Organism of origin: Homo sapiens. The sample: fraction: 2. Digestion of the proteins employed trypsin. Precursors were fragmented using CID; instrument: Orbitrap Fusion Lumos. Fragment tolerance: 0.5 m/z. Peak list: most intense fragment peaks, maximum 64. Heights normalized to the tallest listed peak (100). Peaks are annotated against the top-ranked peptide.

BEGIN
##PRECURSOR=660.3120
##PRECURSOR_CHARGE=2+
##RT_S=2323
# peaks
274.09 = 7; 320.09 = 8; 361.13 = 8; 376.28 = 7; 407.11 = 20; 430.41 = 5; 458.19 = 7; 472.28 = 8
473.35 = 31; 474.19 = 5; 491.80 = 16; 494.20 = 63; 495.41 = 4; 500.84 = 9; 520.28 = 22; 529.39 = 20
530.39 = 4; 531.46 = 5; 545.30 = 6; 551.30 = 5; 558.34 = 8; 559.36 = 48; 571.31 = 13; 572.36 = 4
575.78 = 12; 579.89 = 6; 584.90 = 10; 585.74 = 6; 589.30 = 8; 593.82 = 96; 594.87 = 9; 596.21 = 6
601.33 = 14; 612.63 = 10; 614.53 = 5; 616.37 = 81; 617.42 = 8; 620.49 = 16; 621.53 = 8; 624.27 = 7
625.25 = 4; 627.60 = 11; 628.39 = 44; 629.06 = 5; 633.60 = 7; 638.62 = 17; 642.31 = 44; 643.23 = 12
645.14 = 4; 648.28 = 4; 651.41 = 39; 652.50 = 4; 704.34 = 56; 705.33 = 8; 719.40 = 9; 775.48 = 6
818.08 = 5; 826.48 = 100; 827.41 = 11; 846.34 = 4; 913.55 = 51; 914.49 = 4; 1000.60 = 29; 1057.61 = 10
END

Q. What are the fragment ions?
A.
320.09  y3
407.11  y4
430.41  b2
494.20  y5
545.30  b3
589.30  y6-H2O
616.37  b4
617.42  b4 M+1
651.41  p-H2O^2
704.34  y7
705.33  y7 M+1
775.48  y8
826.48  b6
827.41  b6 M+1
913.55  b7
914.49  b7 M+1
1000.60  b8
1057.61  b9

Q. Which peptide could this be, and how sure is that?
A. (tmt)-AEDAPLSSGED
Estimated probability: 99%